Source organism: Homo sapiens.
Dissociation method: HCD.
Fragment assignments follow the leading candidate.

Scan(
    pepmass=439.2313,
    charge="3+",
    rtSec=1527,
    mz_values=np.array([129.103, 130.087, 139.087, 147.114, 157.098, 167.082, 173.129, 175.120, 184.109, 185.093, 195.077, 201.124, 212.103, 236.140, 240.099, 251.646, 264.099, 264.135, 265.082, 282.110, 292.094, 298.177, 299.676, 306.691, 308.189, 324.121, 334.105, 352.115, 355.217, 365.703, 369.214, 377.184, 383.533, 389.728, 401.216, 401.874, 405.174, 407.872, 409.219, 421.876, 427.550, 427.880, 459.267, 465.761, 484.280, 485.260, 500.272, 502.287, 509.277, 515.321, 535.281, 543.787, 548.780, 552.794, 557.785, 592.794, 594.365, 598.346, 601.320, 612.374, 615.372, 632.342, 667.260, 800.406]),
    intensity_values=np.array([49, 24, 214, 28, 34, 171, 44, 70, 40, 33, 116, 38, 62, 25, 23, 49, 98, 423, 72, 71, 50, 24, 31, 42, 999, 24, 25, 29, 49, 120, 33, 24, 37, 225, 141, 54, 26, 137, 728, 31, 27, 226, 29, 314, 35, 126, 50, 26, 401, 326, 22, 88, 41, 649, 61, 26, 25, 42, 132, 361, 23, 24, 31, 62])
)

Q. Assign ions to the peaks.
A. y1 (175.120); y4 (502.287); y4^2 (251.646); y5 (615.372); y5^2 (308.189); y6^2 (365.703); y7^2 (409.219); y8^2 (465.761); y9^2 (509.277); y10^2 (552.794); y11^2 (601.320); y11^3 (401.216); b2 (212.103); y4-NH3 (485.260); y5-NH3 (598.346); y5-NH3^2 (299.676); y7-NH3 (800.406); y9-H2O^2 (500.272); y10-H2O^2 (543.787); b2-NH3 (195.077); b3-NH3 (282.110); a2 (184.109); internal PS-CO (157.098); internal PS-H2O (167.082); internal SL-CO (173.129); internal PS (185.093); internal SL (201.124)

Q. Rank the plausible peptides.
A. NPSSLSDIGNRR
Confidence in the match: very strong, 99%